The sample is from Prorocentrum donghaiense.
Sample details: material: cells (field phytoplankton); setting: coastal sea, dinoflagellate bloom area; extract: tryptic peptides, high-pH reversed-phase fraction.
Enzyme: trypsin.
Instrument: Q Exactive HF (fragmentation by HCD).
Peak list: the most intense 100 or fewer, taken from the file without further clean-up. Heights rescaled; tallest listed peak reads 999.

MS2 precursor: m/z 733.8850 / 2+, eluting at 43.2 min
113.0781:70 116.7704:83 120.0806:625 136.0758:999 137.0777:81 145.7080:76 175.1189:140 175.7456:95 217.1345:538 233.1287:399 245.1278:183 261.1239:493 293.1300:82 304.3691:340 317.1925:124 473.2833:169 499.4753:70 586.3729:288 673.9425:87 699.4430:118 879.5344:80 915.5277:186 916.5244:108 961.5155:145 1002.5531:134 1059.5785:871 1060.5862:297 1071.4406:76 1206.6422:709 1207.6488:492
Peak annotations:
175.1189  y1
317.1925  y3
473.2833  y5
586.3729  y6
699.4430  y7
915.5277  y9
1002.5531  y10
1059.5785  y11
1206.6422  y12
261.1239  b2
233.1287  a2
217.1345  internal PF-CO
245.1278  internal PF
120.0806  imm(F)
136.0758  imm(Y)
137.0777  imm(Y) isotope
916.5244  y9 isotope
1060.5862  y11 isotope
1207.6488  y12 isotope
Match: YPFGSSELLGVAAR
Posterior probability: 99%
Lower-ranked matches: nothing close
PTMs: none | Formula: C67H103N17O20 | Calculated mass: 1465.7565 Da | Precursor mass error: -0.7 ppm | Observed mass: 1465.755 Da